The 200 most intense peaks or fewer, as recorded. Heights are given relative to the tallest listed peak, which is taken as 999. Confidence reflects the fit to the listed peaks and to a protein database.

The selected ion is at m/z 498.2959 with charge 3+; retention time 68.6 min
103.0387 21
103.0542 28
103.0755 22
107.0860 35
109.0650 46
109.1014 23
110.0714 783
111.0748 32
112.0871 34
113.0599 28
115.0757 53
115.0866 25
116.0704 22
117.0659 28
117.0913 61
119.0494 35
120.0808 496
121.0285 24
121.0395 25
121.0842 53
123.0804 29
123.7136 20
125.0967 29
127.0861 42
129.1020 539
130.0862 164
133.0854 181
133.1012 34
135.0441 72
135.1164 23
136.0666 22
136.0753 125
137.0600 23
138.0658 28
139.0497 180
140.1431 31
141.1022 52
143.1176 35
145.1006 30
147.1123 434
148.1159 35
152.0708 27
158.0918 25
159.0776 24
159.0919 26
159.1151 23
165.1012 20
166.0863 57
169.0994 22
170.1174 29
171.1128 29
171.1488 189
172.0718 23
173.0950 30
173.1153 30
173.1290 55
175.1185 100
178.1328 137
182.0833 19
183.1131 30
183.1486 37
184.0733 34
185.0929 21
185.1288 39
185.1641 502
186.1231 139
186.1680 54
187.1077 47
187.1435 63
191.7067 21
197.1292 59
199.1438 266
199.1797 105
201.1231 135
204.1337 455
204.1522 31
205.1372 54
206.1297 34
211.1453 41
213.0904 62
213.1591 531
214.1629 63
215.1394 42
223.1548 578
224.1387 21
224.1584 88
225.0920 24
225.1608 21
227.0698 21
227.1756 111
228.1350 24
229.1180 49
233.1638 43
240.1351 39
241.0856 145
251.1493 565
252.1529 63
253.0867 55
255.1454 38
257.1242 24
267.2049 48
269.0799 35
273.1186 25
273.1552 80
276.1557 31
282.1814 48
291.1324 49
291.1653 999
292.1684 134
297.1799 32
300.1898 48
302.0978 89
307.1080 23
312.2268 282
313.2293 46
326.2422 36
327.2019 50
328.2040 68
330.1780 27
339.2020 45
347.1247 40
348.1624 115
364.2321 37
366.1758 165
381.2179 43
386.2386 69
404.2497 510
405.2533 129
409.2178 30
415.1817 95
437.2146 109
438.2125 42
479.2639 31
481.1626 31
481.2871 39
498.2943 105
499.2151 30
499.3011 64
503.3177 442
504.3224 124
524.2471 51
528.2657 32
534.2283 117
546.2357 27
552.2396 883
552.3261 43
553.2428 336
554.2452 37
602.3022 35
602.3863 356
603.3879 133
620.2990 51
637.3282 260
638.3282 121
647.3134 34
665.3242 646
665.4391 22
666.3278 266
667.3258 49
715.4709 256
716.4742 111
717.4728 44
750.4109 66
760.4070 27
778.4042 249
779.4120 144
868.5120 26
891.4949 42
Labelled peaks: 147.1123 is y1, 204.1337 is y2, 291.1653 is y3, 404.2497 is y4, 503.3177 is y5, 602.3863 is y6, 715.4709 is y7, 251.1493 is b2, 366.1758 is b3, 437.2146 is b4, 552.2396 is b5, 665.3242 is b6, 778.4042 is b7, 891.4949 is b8, 129.1020 is y1-18, 130.0862 is y1-17, 186.1231 is y2-18, 187.1077 is y2-17, 273.1552 is y3-18, 386.2386 is y4-18, 348.1624 is b3-18, 534.2283 is b5-18, 647.3134 is b6-18, 223.1548 is a2, 409.2178 is a4, 524.2471 is a5, 637.3282 is a6, 750.4109 is a7, 498.2943 is precursor^3, 171.1488 is int(VV-28), 173.1290 is int(LS-28), 183.1131 is int(LS-18), 185.1641 is int(LV-28), 199.1438 is int(VV), 199.1797 is int(LI-28), 201.1231 is int(LS), 213.1591 is int(LV), 227.1756 is int(LI), 229.1180 is int(ID), 282.1814 is int(VLS-18), 300.1898 is int(VLS), 302.0978 is int(DAD), 312.2268 is int(LVV), 326.2422 is int(ILV), 415.1817 is int(IDAD), 110.0714 is imm. H, 111.0748 is imm. H 13C, 148.1159 is y1 13C, 186.1680 is int(LV-28) 13C, 205.1372 is y2 13C, 214.1629 is int(LV) 13C, 224.1584 is a2 13C, 225.1608 is a2 13C2, 252.1529 is b2 13C, 292.1684 is y3 13C, 313.2293 is int(LVV) 13C, 405.2533 is y4 13C, 504.3224 is y5 13C, 553.2428 is b5 13C, 554.2452 is b5 13C2, 603.3879 is y6 13C, 638.3282 is a6 13C, 666.3278 is b6 13C, 667.3258 is b6 13C2, 716.4742 is y7 13C, 717.4728 is y7 13C2, 779.4120 is b7 13C
Assignment: HIDADLILVVLSGK, 0.99
PTMs: none
Chemical formula: C68H117N17O20
Theoretical neutral mass: 1491.8661 Da
Precursor error: -0.1 ppm
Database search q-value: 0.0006

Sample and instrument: enzyme=trypsin. Frag. method: HCD.